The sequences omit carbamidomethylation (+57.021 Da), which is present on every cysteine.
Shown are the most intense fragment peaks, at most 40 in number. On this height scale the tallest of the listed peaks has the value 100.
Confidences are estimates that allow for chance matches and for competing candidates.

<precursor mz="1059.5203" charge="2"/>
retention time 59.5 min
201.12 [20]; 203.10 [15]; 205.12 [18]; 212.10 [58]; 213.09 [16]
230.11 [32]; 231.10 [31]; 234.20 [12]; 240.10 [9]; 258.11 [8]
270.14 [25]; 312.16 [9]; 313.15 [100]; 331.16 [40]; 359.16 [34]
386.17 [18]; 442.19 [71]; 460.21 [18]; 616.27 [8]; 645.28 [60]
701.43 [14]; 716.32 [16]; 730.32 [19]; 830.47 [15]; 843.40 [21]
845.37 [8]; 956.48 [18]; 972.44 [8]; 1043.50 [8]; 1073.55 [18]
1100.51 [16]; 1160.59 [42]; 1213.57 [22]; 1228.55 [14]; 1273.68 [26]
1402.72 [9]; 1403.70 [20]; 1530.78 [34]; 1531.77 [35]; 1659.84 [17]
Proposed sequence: (+43.01)-SVTEQGAELSNEERNLLSV (99%)
Modifications: carbamylation on the N-terminus
Chemical formula: C86H144N26O36
Theoretical neutral mass: 2117.0237 Da
Share of listed intensity explained: 78%
Cleavages seen: 12 of 18
Residues the ladder does not order: S1-V2, N11-E12, R14-L17, S18-V19
Labelled peaks:
201.12	internal VT
203.10	internal TE-28
205.12	y2
212.10	b2-18
213.09	internal TE-18
230.11	b2
231.10	internal TE
240.10	internal EQ-18
258.11	internal EQ
313.15	b3-18
331.16	b3
359.16	internal TEQ
386.17	internal EQGA
442.19	b4-18
460.21	b4
645.28	b6
701.43	y6
716.32	b7
830.47	y7
845.37	b8
1073.55	y9
1160.59	y10
1273.68	y11
1402.72	y12
1530.78	y14
1531.77	y14 13C

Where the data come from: Species: Homo sapiens. Recorded for this sample: material: lung tissue; clinical group: lung squamous cell carcinoma tumor; method: label-free LC-MS/MS, Q Exactive, basic reversed-phase fractionation; fraction: bRPLC fraction 06. Fragmented using HCD.